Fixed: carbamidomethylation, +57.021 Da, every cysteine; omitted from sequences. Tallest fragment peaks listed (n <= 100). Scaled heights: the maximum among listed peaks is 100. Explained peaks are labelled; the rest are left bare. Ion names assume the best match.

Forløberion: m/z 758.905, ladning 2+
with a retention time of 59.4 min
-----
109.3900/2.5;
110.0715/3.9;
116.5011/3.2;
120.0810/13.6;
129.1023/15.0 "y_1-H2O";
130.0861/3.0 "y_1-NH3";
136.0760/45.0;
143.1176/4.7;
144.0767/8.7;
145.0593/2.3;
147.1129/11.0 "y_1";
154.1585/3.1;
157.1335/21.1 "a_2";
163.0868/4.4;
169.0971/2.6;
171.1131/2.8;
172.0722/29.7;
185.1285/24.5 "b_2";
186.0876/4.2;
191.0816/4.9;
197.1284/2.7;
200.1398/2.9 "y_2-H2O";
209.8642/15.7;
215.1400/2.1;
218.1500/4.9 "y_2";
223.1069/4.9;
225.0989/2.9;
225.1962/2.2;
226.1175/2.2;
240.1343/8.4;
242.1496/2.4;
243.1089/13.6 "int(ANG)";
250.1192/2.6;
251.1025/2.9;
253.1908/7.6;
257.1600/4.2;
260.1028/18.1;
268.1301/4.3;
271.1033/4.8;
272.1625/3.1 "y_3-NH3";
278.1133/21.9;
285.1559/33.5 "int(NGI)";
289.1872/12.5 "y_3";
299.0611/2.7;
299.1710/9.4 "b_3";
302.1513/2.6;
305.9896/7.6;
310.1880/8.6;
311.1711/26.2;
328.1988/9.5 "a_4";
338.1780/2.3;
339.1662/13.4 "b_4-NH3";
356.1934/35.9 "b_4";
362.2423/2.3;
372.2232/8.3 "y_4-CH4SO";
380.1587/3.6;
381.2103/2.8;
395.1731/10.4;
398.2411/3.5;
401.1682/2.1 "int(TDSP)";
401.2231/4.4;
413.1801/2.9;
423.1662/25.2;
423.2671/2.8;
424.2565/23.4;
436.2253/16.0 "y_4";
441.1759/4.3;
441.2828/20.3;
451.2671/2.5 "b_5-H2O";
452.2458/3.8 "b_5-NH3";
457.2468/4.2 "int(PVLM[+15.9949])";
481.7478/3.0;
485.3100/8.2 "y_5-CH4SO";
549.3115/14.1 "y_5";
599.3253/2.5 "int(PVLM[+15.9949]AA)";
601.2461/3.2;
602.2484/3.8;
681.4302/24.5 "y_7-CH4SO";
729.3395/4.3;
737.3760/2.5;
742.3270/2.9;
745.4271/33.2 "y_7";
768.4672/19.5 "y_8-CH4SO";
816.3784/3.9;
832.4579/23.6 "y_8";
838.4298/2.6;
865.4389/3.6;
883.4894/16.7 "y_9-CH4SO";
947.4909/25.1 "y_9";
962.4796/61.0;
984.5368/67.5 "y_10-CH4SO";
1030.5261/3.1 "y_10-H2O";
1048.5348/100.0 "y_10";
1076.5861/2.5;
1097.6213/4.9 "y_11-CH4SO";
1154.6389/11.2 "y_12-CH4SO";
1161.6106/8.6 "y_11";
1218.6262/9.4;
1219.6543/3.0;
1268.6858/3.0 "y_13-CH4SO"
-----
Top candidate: LANGITDSPVLM[+15.9949]AAK (99%)
Modified residues: oxidation on M12
Calculated monoisotopic mass: 1515.7967 Da
Source protein: Dipicolinate synthase subunit B (spoVFB, Q184F7)
Neutral mass: 1515.795 Da

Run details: Sample origin: Clostridioides difficile 630. The sample was digested using trypsin. Acquisition details: instrument Q Exactive HF, fragmentation HCD.